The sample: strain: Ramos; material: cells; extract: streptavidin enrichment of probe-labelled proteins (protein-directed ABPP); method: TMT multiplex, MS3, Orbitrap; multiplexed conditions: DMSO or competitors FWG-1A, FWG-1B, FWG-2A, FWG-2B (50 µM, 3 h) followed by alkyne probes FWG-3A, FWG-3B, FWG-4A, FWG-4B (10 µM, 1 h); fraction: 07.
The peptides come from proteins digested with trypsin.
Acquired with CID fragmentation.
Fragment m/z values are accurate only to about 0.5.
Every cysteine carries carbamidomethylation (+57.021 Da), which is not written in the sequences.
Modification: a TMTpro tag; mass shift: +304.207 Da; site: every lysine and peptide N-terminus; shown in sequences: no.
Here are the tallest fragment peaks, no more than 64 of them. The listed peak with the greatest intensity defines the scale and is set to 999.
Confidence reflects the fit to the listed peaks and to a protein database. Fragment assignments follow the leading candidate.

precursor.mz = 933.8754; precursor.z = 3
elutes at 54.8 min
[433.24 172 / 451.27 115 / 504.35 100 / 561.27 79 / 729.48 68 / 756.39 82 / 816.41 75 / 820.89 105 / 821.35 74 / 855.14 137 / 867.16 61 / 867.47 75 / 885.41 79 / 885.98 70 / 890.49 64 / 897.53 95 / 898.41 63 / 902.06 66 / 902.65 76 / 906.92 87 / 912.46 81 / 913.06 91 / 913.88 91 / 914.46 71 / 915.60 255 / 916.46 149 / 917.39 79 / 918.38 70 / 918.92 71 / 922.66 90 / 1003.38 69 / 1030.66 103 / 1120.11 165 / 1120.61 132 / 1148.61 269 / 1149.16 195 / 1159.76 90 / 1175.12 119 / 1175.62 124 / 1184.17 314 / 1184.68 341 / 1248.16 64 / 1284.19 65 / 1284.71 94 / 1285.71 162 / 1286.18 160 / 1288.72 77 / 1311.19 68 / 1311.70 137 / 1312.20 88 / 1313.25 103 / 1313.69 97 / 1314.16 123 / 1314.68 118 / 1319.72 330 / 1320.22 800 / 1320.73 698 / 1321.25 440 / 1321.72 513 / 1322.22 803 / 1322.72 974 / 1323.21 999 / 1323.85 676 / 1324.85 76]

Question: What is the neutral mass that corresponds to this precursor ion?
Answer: The expression (m/z − 1.00728) × 3 evaluates to 2798.604 Da.

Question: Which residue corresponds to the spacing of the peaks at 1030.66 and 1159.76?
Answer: The peaks are 129.10 apart, matching glutamate (E) with residue mass 129.04.

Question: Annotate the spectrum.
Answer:
b1	433.24
y1	451.27
b2	504.35
b3	561.27
b5	729.48
b12^2	756.39
b6	816.41
b13^2	820.89
b7-18	897.53
b7	915.60
b7 iso1	916.46
y3	1030.66
y14^2	1120.11
y15^2	1148.61
y4	1159.76
b16^2	1175.12
y16^2	1184.68
y5	1288.72

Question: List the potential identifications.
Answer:
1. QAGPASVPLRTEEEFKK | very strong

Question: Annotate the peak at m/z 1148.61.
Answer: m/z 1148.61: y15^2, the last 15 residues (GPASVPLRTEEEFKK), charge 2+.